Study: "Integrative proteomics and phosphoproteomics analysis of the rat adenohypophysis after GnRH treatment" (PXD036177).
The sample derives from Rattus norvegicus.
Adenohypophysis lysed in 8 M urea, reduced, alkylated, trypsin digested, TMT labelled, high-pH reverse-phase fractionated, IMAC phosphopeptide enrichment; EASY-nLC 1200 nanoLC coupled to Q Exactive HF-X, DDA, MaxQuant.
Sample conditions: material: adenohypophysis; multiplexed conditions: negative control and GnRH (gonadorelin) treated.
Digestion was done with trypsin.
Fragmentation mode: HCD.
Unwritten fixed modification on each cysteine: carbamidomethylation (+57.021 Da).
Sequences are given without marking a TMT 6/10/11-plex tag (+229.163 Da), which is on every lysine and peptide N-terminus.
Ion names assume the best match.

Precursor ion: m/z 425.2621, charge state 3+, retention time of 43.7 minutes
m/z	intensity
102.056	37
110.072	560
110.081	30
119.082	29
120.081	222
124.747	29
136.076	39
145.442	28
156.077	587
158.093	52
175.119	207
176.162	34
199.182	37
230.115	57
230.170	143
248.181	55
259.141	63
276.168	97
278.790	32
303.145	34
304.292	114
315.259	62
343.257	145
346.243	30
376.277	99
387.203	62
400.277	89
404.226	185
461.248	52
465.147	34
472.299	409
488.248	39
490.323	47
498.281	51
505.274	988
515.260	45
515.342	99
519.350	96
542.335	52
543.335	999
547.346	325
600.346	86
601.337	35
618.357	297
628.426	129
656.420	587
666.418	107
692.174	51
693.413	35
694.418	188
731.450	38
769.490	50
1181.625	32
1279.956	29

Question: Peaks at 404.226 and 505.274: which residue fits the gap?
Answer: That is a gap of 101.048, so it matches threonine (T) (residue mass 101.048).

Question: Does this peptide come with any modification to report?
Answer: Nope.

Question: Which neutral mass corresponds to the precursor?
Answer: Neutral mass = 3 × (m/z − 1.00728) = 1272.764 Da.

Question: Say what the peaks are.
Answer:
175.12: y1
276.17: y2
404.23: y3
505.27: y4
618.36: y5
731.45: y6
343.26: b1
472.30: b2
543.34: b3
656.42: b4
158.09: y1-NH3
259.14: y2-NH3
387.20: y3-NH3
488.25: y4-NH3
600.35: y5-H2O
601.34: y5-NH3
315.26: a1
515.34: a3
628.43: a4
230.12: internal-TQ
102.06: E immonium
230.17: intact tag

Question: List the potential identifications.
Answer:
1) LEALITQTR (high, 99%)